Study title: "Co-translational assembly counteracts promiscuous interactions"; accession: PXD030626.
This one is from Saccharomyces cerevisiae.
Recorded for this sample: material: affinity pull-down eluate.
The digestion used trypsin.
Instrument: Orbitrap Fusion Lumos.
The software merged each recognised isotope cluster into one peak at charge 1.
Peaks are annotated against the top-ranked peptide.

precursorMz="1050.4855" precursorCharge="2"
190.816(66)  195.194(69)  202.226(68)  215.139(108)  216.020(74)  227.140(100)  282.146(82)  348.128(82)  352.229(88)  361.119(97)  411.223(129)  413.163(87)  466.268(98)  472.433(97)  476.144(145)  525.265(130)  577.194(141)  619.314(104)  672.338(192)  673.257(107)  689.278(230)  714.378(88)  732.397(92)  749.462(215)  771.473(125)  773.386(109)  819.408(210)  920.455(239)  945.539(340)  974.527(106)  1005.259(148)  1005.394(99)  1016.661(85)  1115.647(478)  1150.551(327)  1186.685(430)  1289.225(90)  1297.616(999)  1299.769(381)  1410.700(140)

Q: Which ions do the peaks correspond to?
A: y3 +TYK = 411.223, y4 +N = 525.265, y5 +F = 672.338, y6 +F = 819.408, y7 +T = 920.455, y9 +TE = 1150.551, y10 +F = 1297.616, y11 +I = 1410.700, b2 +LT = 215.139, b6-NH3 = 673.257, internal-MDN = 361.119, internal-MDND = 476.144

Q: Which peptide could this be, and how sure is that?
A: LTMDNDIFTETFFNTYK
Estimated probability: 99%
Also possible: none close

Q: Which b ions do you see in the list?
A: b2.

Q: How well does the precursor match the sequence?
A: Calculated m/z 1050.4852 implies an error of +0.3 ppm.

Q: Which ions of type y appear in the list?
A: y3, y4, y5, y6, y7, y9, y10 and y11.

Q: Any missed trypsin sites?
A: Missed sites: 0.